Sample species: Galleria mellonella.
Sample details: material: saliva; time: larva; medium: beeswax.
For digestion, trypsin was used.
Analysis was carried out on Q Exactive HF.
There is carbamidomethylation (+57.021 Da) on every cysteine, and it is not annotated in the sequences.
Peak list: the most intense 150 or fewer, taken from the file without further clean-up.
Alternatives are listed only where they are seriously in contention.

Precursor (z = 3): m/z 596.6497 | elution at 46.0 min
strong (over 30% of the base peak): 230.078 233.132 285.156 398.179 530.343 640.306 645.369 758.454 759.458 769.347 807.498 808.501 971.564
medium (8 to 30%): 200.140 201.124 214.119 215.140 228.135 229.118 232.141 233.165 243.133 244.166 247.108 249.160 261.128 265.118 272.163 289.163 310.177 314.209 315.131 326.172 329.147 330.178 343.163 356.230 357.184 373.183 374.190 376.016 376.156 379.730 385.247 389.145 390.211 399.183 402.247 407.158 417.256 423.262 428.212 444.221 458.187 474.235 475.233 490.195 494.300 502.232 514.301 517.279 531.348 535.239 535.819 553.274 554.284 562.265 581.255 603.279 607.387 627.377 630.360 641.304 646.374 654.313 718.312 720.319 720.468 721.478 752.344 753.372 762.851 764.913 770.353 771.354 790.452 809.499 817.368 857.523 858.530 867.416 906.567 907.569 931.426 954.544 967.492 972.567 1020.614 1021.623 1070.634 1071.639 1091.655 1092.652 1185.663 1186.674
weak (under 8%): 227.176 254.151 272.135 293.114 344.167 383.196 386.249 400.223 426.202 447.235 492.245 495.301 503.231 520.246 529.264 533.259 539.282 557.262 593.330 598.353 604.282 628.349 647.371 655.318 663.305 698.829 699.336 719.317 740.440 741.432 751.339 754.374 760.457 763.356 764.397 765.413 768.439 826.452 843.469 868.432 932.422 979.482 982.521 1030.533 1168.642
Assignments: 758.454 (y6); 645.369 (y5); 233.132 (a2); 971.564 (y8); 530.343 (y4); 759.458 (y6 iso1); 646.374 (y5 iso1); 857.523 (y7); 1185.663 (y10); 972.567 (y8 iso1); 417.256 (y3); 718.312 (b6); 603.279 (b5); 343.163 (internal IDN); 458.187 (internal DNID); 654.313 (b6-CH4SO); 1186.674 (y10 iso1); 531.348 (y4 iso1); 490.195 (b4); 428.212 (internal DVNV); 858.530 (y7 iso1); 1070.634 (y9); 329.147 (internal DVN); 535.819 (y9^2); 954.544 (y8-NH3); 379.730 (y6^2); 931.426 (b8); 1071.639 (y9 iso1); 817.368 (b7); 261.128 (b2); 376.156 (b3); 1168.642 (y10-NH3); 655.318 (b6-CH4SO iso1); 760.457 (y6 iso2); 741.432 (y6-NH3); 719.317 (b6 iso1); 539.282 (b5-CH4SO); 628.349 (y5-NH3); 426.202 (b4-CH4SO); 604.282 (b5 iso1); 932.422 (b8 iso1); 344.167 (internal IDN iso1); 593.330 (y10^2); 740.440 (y6-H2O)
Leading candidate: M[Oxidation]IDNIDVNVLDINRK
Match probability: 0.99
Modifications: oxidation on M1
Calculated mass: 1786.9247 Da
Bond coverage: 11 of 14
Observed mass: 1786.927 Da
Order not shown by the fragments: M1-I2, N13-K15